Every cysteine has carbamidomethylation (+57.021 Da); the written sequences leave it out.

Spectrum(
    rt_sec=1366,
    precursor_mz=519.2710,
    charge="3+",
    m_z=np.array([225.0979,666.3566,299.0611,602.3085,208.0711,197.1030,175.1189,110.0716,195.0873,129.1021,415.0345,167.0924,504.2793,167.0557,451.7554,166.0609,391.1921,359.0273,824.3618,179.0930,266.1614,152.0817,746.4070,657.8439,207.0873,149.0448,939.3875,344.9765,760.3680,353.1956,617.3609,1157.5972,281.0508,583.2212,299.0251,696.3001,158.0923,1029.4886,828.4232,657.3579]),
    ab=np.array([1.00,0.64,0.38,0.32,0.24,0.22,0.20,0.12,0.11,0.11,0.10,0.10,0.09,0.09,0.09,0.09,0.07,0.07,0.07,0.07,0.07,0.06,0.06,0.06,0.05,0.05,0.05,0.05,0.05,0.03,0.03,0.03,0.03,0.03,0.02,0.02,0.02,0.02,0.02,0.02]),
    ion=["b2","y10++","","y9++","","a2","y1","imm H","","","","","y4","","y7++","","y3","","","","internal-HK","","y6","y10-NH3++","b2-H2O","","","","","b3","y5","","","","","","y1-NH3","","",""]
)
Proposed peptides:
#1 SHKWDRELISER	99%
PTMs: none
Monoisotopic mass: 1554.7903 Da
Mass error: +0.6 ppm
Intensity explained: 62%
Backbone bonds with an ion: 8 of 11

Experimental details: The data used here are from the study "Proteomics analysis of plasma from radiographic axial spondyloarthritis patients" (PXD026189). Sample organism: Homo sapiens. Recorded for this sample: material: depleted plasma; treatment: adalimumab; clinical group: axial spondyloarthritis, responder. Digestion of the proteins employed trypsin. For these measurements the instrument was Q Exactive HF.